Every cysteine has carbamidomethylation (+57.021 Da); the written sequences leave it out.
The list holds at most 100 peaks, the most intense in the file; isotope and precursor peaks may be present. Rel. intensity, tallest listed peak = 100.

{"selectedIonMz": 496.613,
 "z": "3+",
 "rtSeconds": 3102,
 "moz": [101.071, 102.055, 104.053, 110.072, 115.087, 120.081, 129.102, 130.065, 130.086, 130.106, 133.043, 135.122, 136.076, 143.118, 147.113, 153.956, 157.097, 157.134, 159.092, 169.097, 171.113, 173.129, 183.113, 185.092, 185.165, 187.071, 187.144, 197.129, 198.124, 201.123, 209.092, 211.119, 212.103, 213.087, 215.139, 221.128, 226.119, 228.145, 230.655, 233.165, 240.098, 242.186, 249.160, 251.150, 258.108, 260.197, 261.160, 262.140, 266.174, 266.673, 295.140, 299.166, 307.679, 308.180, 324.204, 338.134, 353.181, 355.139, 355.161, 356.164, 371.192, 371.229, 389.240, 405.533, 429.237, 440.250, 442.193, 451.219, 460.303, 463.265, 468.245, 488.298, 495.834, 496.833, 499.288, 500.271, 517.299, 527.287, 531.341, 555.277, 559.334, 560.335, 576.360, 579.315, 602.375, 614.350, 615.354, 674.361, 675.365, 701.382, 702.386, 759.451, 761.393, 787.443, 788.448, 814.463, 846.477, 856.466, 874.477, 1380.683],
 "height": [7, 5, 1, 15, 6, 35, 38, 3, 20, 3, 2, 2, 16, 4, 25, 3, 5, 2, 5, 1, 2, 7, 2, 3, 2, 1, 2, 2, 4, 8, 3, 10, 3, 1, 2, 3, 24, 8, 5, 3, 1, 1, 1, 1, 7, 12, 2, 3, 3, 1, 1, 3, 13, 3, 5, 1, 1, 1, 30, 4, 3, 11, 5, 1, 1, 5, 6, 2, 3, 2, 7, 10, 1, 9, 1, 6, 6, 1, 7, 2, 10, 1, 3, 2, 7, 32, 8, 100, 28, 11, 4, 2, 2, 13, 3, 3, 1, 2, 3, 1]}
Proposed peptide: ARIFADLSPQEIK
How sure: 99%
Modified residues: none; Theoretical neutral mass: 1486.8144 Da; Source protein: Diamine oxidase [copper-containing] (Aoc1, Q8JZQ5); Taxon: Mus musculus; Observed mass: 1486.817 Da; Residues the ladder does not order: A1-R2, I3-F4
Assignments:
  101.071 immonium Q
  102.055 immonium E
  120.081 immonium F
  129.102 y1-H2O
  130.086 y1-NH3
  130.106 y1-H2O isotope
  147.113 y1
  157.097 int SP-CO
  173.129 int LS-CO
  183.113 int LS-H2O
  185.092 int SP
  187.071 int AD
  198.124 int PQ-CO
  201.123 int LS
  211.119 b2-NH3
  226.119 int PQ
  228.145 b2
  233.165 int IF-CO
  240.098 int QE-H2O
  242.186 y2-H2O
  258.108 int QE
  260.197 y2
  261.160 int IF
  299.166 y5-NH3++
  307.679 y5++
  308.180 y5++ isotope
  324.204 b3-NH3
  353.181 int QEI-H2O
  355.161 int PQE
  356.164 int PQE isotope
  371.192 int QEI
  371.229 y3-H2O
  389.240 y3
  442.193 int SPQE
  460.303 a4
  468.245 int PQEI
  488.298 b4
  499.288 y4-H2O
  500.271 y4-NH3
  517.299 y4
  531.341 a5
  559.334 b5
  560.335 b5 isotope
  614.350 y5
  615.354 y5 isotope
  674.361 b6
  675.365 b6 isotope
  701.382 y6
  702.386 y6 isotope
  759.451 a7
  787.443 b7
  788.448 b7 isotope
  814.463 y7
  846.477 a8
  856.466 b8-H2O
  874.477 b8

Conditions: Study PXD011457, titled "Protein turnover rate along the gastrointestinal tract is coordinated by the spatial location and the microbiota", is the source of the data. Sample species: Mus musculus. Sample conditions: fraction: SAX fraction pH 3. Enzyme used for proteolysis: trypsin. Acquired with HCD fragmentation.